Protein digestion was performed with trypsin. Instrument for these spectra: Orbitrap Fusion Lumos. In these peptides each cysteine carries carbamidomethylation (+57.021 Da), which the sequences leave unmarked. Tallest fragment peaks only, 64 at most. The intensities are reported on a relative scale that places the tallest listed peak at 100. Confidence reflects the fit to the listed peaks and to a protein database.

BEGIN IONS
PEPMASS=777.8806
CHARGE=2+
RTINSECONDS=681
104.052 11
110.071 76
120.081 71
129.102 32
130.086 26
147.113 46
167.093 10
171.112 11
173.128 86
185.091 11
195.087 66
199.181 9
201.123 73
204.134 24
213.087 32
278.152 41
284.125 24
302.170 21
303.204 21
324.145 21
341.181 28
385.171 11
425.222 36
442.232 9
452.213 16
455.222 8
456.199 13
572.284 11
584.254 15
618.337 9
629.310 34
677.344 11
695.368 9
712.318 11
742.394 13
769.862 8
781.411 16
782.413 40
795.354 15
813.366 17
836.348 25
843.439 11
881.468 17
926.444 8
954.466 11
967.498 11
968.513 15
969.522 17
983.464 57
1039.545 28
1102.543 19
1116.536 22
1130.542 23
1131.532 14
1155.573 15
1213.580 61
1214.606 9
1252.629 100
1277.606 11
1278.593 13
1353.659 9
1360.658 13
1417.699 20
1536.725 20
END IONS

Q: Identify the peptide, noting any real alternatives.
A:
1. HGFNQQTLGFFMK (0.99)

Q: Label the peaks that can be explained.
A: Imm-M (104.05), Imm-H (110.07), Imm-F (120.08), y1-H2O (129.10), y1-NH3 (130.09), y1 (147.11), a2 (167.09), internal LG (171.11), b2 (195.09), y2 (278.15), b3-H2O (324.15), y3 (425.22), b8-NH3^2 (455.22), b4 (456.20), y4 (572.28), b5 (584.25), y5 (629.31), b6 (712.32), y6 (742.39), b7-H2O (795.35), b7 (813.37), y7 (843.44), b8 (926.44), y8-NH3 (954.47), b9 (983.46), a10 (1102.54), b10 (1130.54), y10 (1213.58), b11 (1277.61), y11 (1360.66), y12 (1417.70)

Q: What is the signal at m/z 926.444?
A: The ion observed at m/z 926.444 is b8. It represents the first 8 residues (HGFNQQTL), charge 1+.